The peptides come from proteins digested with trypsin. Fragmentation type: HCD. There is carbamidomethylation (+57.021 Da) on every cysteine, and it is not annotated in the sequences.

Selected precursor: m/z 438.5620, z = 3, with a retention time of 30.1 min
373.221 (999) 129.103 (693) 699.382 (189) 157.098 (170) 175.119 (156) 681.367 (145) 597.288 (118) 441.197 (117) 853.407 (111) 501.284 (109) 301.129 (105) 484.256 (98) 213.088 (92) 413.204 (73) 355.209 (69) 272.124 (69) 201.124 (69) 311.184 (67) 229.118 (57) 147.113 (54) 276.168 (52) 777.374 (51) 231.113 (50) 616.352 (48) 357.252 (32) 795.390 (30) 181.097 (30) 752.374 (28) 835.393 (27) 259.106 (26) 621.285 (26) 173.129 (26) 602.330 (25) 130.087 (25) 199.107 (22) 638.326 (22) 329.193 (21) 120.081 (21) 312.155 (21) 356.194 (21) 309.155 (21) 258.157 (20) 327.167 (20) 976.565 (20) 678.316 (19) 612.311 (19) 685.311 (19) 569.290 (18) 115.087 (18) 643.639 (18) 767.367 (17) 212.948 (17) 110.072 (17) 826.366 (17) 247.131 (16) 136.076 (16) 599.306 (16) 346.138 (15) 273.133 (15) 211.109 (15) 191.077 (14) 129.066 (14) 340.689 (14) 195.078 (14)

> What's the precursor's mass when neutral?
A neutral mass of 1312.664 Da follows from (m/z − 1.00728) × 3.

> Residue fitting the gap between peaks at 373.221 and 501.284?
The spacing of 128.063 matches glutamine (Q), whose residue mass is 128.059.

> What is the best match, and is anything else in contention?
1. GVDLTEPTQPTR, probability 99%

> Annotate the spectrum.
129.103 is a2 | 157.098 is b2 | 175.119 is y1 | 181.097 is PT-H2O internal | 199.107 is PT internal | 201.124 is DL-CO internal | 229.118 is DL internal | 258.157 is y2-H2O | 272.124 is b3 | 276.168 is y2 | 309.155 is PTQ-H2O internal | 327.167 is PTQ internal | 355.209 is y3-H2O | 356.194 is y3-NH3 | 373.221 is y3 | 484.256 is y4-NH3 | 501.284 is y4 | 597.288 is b6-H2O | 602.330 is y5 | 681.367 is y6-H2O | 699.382 is y6 | 795.390 is b8-H2O